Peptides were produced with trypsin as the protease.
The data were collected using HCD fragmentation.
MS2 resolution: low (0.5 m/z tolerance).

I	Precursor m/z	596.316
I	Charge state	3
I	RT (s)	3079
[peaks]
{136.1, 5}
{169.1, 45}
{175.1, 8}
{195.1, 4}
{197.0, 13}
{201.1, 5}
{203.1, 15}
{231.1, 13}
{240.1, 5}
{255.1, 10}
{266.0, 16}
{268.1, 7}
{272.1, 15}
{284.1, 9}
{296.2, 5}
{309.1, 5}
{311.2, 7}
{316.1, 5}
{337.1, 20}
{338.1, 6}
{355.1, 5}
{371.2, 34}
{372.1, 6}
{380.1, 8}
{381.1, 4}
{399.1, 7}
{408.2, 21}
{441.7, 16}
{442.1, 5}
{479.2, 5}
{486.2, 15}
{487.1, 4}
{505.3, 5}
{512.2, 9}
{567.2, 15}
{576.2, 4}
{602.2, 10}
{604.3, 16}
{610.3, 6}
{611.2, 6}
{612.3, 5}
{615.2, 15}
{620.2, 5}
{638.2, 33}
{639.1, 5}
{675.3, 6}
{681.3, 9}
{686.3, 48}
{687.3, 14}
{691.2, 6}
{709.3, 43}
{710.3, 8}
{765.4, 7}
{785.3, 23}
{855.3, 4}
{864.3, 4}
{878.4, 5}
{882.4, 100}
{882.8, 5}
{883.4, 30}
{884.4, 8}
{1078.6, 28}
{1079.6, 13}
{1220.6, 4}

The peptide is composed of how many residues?
It has 18 residues.

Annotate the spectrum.
y1 +R at 175.1, y2 +P at 272.1, y3 +V at 371.2, y4 +D at 486.2, y5 +E at 615.2, y6 +A at 686.3, y7 +V at 785.3, y8 +P at 882.4, y8^2 at 441.7, y10 +PV at 1078.6, y12 +AA at 1220.6, b2 +TE at 231.1, b4 +AP at 399.1, b6 +PA at 567.2, b7 +A at 638.2, b8 +A at 709.3, y2-17 at 255.1, b7-18 at 620.2, b8-18 at 691.2, a2 at 203.1, a7 at 610.3, a8 at 681.3, b3-18 or b6^2 at 284.1, y3 M+1 at 372.1, y4 M+1 at 487.1, b7 M+1 at 639.1, y6 M+1 at 687.3, b8 M+1 at 710.3, y10 M+1 at 1079.6

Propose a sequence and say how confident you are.
TEAPPAAAPVPVAEDVPR
Est. probability: 0.99

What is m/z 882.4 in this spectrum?
For m/z 882.4, the assignment is y8: the last 8 residues (PVAEDVPR), charge 1+.